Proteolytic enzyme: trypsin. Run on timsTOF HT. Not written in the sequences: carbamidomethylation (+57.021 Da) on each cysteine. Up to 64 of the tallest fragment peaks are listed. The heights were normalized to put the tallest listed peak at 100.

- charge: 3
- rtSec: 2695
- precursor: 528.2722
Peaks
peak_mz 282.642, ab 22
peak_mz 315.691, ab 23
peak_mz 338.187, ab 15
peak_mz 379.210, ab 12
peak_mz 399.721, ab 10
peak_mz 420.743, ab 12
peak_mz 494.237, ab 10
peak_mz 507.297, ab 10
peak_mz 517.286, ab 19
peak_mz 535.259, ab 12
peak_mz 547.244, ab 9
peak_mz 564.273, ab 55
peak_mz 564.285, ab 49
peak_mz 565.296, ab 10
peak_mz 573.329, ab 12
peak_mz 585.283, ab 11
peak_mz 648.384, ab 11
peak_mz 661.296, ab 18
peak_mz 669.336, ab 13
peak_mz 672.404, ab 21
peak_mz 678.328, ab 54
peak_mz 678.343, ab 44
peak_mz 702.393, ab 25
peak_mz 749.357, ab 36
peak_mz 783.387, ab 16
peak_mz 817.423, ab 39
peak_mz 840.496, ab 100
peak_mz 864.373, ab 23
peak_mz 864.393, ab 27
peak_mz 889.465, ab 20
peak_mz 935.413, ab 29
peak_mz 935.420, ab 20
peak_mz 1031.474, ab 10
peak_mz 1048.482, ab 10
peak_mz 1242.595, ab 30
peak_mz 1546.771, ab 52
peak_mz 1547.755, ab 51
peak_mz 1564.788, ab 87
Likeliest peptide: QVIGHLAN(+0.98)ANPEYR
P(correct): 99%
Next best: -
Calculated monoisotopic mass: 1581.7900 Da
Bonds covered: 8 of 13
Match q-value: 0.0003
Stretches of unproven order: Q1-V2, G4-L6, P11-E12, Y13-R14
Fragment matches: y4++ 282.64, b6-H2O++ 315.69, y2+ 338.19, internal GHLA 379.21, b5-H2O+ 517.29, y4-NH3+ 547.24, y4+ 564.27, b6+ 648.38, y5-NH3+ 661.30, y12-H2O++ 669.34, y5+ 678.33, y12++ 678.34, b7-NH3+ 702.39, y6+ 749.36, b8-NH3+ 817.42, y7+ 864.39, y8+ 935.42, y9-NH3+ 1031.47, y11+ 1242.60